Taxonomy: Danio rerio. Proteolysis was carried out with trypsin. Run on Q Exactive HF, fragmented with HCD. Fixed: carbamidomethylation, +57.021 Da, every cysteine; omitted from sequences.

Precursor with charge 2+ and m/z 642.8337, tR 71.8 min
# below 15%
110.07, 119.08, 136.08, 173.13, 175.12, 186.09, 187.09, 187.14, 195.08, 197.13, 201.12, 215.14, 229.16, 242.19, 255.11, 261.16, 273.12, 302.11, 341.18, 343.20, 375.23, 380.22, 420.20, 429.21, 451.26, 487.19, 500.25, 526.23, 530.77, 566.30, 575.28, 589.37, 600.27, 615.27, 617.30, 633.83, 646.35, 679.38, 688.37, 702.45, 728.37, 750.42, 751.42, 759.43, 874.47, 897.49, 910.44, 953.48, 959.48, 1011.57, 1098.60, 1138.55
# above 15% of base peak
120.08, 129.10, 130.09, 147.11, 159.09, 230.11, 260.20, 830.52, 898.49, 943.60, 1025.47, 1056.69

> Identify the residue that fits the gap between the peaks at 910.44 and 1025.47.
The distance between the peaks is 115.03, which fits the residue mass of aspartate (D), 115.03.

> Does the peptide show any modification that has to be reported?
Yes, the peptide bears cyclisation to pyroglutamate on the N-terminus.

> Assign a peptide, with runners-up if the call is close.
1. [-17.0265]-QLWDLRDDLK	99%

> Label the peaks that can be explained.
y1 +K 147.11
y2 +L 260.20
y3 +D 375.23
y5 +RD 646.35
y6++ +L 380.22
y7 +D 874.47
y8++ +W 530.77
b4 526.23
b7 +LRD 910.44
b8 +D 1025.47
b9 +L 1138.55
y1-H2O 129.10
y1-NH3 130.09
y2-H2O 242.19
a2 197.13
precursor-H2O++ 633.83
int WD 302.11
int DLRD 500.25
immonium W 159.09
Likely also present: ANSLFALDLYR [z=2] - y1 175.12, b2 186.09, b3 273.12, y3 451.26, y4 566.30, y5 679.38, y6 750.42, y7 897.49